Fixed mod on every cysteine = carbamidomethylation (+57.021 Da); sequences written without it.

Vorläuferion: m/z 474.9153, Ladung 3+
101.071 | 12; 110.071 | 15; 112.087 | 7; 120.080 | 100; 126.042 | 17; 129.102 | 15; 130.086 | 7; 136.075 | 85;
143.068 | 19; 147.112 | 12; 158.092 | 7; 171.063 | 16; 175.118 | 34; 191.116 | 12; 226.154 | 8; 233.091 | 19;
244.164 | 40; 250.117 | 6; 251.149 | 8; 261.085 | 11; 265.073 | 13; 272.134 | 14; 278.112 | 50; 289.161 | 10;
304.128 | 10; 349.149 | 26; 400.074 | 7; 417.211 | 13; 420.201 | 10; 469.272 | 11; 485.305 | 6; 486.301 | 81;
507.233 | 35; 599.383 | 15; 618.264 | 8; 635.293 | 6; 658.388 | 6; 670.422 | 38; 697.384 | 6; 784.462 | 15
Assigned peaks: immonium Q 101.07, immonium H 110.07, immonium F 120.08, y(1)-18 129.10, y(1)-17 130.09, y(1) 147.11, a(2) 191.12, y(2)-18 226.15, y(2) 244.16, y(5) 485.31, y(7) 697.38
Rank 1: FALHEQPDAGLPK (prob. 0.90)
Modifications: none; Molecular formula: C65H99N17O19; Calculated mass: 1421.7303 Da; Precursor mass error: -4.4 ppm; Explained intensity: 28%; Bonds covered: 4 of 12; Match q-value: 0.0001; Source protein: TRAM domain-containing protein (NITMOv2_3471, A0A0K2GFY0); Species: Nitrospira moscoviensis; Neutral mass: 1421.724 Da
Probably co-isolated: YNALPTLR [z=2] - y(1) 175.12, b(2) 278.11, b(3) 349.15, y(4) 486.30, y(5) 599.38, y(6) 670.42, y(7) 784.46

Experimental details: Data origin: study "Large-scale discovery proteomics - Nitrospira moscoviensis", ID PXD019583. The sample material stems from Nitrospira moscoviensis. The sample: run type: fraction series; strain: M-1; genome: NZ_CP011801.1; material: cells; medium: NOB mineral salts medium with nitrite; setting: membrane bioreactor, steady state; extract: soluble protein fraction, high pH reversed-phase fractionated; fraction: high pH fraction 4. Enzyme used for proteolysis: trypsin. Source instrument: Q Exactive.